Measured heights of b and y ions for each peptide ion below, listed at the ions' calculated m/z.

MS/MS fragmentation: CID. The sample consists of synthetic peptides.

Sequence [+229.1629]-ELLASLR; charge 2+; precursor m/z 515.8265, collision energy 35
175.119 42 y1
288.203 5 y2
359.213 44 b1
375.235 8 y3
446.272 18 y4
472.297 33 b2
559.356 32 y5
585.381 64 b3
656.418 75 b4
672.440 61 y6
743.450 100 b5
856.534 22 b6

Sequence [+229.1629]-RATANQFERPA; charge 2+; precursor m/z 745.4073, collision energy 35
310.164 1 y5^2
343.209 13 y3
372.222 2 b5^2
436.251 3 b6^2
457.308 8 b2
466.733 1 y8^2
472.251 3 y4
509.785 4 b7^2
552.775 2 y10^2
558.356 3 b3
574.307 19 b8^2
619.320 3 y5
629.393 17 b4
652.357 100 b9^2
700.883 12 b10^2
861.421 2 y7
871.495 3 b6
932.458 5 y8
1018.563 3 b7
1033.506 9 y9
1104.543 2 y10
1147.606 20 b8

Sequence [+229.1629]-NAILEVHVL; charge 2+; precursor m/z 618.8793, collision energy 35
368.229 4 y3
467.298 4 y4
503.798 100 b7^2
528.334 3 b3
553.332 75 b8^2
596.340 3 y5
641.418 3 b4
770.461 18 b5
869.529 32 b6
1006.588 1 b7

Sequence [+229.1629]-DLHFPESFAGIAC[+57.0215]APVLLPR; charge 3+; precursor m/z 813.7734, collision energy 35
272.172 6 y2
385.256 6 y3
484.756 12 b6^2
498.340 6 y4
528.272 6 b7^2
595.340 6 b3
601.806 12 b8^2
637.324 24 b9^2
665.835 53 b10^2
694.461 41 y6
722.377 41 b11^2
742.409 35 b4
757.896 100 b12^2
765.498 18 y7
837.911 12 b13^2
849.456 12 y16^2
873.430 41 b14^2
925.529 41 y8
968.504 12 b6
971.490 12 b16^2
996.566 47 y9
1028.032 29 b17^2
1084.574 29 b18^2
1109.650 12 y10
1166.671 18 y11
1237.708 6 y12

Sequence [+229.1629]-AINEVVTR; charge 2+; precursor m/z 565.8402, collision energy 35
175.119 26 y1
276.167 5 y2
301.207 23 b1
302.177 5 y5^2
359.198 5 y6^2
375.235 5 y3
414.291 21 b2
415.740 5 y7^2
474.303 82 y4
528.334 26 b3
603.346 8 y5
657.377 100 b4
717.389 26 y6
756.445 74 b5
830.473 38 y7
855.514 67 b6
956.561 54 b7

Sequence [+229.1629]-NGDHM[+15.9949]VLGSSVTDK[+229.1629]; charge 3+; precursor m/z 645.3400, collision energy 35
327.164 9 b4^2
346.213 2 y4^2
376.276 38 y1
389.729 1 y5^2
401.235 45 b2
433.245 10 y6^2
450.216 79 b6^2
461.756 4 y7^2
491.303 25 y2
506.758 40 b7^2
516.262 14 b3
518.298 7 y8^2
535.269 33 b8^2
567.832 6 y9^2
578.785 33 b9^2
592.350 100 y3
622.301 14 b10^2
641.350 1 y10^2
653.320 9 b4
671.835 5 b11^2
691.419 34 y4
709.879 5 y11^2
722.359 22 b12^2
767.393 3 y12^2
778.451 26 y5
779.872 25 b13^2
795.903 3 y13^2
800.356 7 b5
865.483 17 y6
899.424 6 b6
922.504 40 y7
1012.508 2 b7
1035.588 12 y8
1069.530 1 b8
1134.657 11 y9

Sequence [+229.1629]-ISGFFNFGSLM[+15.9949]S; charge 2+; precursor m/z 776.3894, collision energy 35
253.085 20 y2
343.254 12 b1
366.169 10 y3
430.286 6 b2
453.201 6 y4
487.308 4 b3
510.223 20 y5
634.376 33 b4
657.291 47 y6
781.445 24 b5
895.488 78 b6
918.403 14 y8
1042.556 90 b7
1099.577 26 b8
1122.492 4 y10
1186.609 39 b9
1209.525 10 y11
1299.693 100 b10

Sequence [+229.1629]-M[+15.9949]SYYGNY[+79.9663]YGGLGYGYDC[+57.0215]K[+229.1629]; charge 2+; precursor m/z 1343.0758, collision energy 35
376.276 3 y1
377.206 1 b1
464.238 3 b2
536.306 61 y2
627.301 9 b3
631.308 1 y9^2
651.333 10 y3
790.364 13 b4
814.397 12 y4
847.386 4 b5
862.865 3 y12^2
871.418 31 y5
919.887 2 y13^2
948.397 2 y14^2
961.429 16 b6
1029.929 4 y15^2
1034.481 27 y6
1091.503 55 y7
1154.977 6 y17^2
1204.587 23 y8
1261.608 100 y9
1318.630 26 y10
1367.522 13 b8
1424.543 6 b9
1481.693 20 y11
1594.649 16 b11
1651.670 5 b12
1724.723 10 y12
1814.733 10 b13
1838.766 3 y13
1871.755 7 b14
1895.787 25 y14

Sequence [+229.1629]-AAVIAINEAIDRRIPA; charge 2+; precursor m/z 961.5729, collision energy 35
301.207 6 b1
372.244 15 b2
456.293 15 y4
471.313 27 b3
577.817 3 y10^2
584.397 27 b4
612.394 92 y5
655.434 32 b5
669.878 2 y12^2
726.420 3 y13^2
727.421 4 y6
733.930 3 b12^2
768.518 25 b6
775.954 4 y14^2
811.981 53 b13^2
840.505 2 y7
868.523 17 b14^2
882.561 19 b7
911.542 15 y8
917.049 41 b15^2
1011.604 26 b8
1040.585 3 y9
1082.641 15 b9
1154.628 2 y10
1195.725 11 b10
1267.712 1 y11
1310.752 100 b11
1338.749 2 y12
1451.833 1 y13
1466.853 6 b12
1621.938 1 y15

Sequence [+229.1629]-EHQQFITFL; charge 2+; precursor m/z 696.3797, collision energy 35
279.170 12 y2
376.698 38 b4^2
380.218 12 y3
450.232 100 b5^2
493.302 38 y4
496.272 15 b2
506.774 100 b6^2
557.298 96 b7^2
624.330 15 b3
630.832 50 b8^2
640.370 8 y5
752.389 23 b4
899.457 27 b5
1012.541 77 b6
1113.589 12 b7

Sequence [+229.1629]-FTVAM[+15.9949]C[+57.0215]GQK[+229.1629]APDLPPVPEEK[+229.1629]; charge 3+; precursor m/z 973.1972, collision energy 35
376.276 7 y1
377.239 3 b1
505.318 7 y2
512.797 21 y7^2
577.355 3 b3
648.392 3 b4
731.414 34 y4
749.402 17 b9^2
784.920 41 b10^2
889.527 3 y12^2
890.960 100 b12^2
927.535 14 y6
947.502 62 b13^2
953.556 10 y13^2
955.458 10 b6
996.028 7 b14^2
1024.588 59 y7
1062.082 10 y15^2
1094.089 17 b16^2
1135.600 3 y16^2
1137.672 45 y8
1140.538 3 b8
1271.177 7 y19^2
1271.658 7 b19^2
1349.751 34 y10
1420.788 7 y11
1568.833 3 b10
1893.997 7 b13

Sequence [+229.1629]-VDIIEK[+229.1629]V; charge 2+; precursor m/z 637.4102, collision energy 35
329.239 19 b1
444.266 100 b2
475.344 36 y2
557.350 28 b3
578.871 57 b6^2
604.387 26 y3
670.434 19 b4
717.471 33 y4
799.476 32 b5
830.555 77 y5
945.582 44 y6

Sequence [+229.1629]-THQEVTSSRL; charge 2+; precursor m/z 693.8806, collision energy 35
288.203 5 y2
331.218 25 b1
375.235 6 y3
396.217 2 y7^2
412.727 10 b5^2
462.267 7 y4
463.251 4 b6^2
468.277 19 b2
506.767 2 b7^2
528.775 30 y9^2
563.315 21 y5
596.335 17 b3
628.333 85 b9^2
662.383 100 y6
725.378 32 b4
791.426 10 y7
824.446 21 b5
919.484 21 y8
925.494 15 b6
1012.526 7 b7
1056.543 30 y9
1099.558 5 b8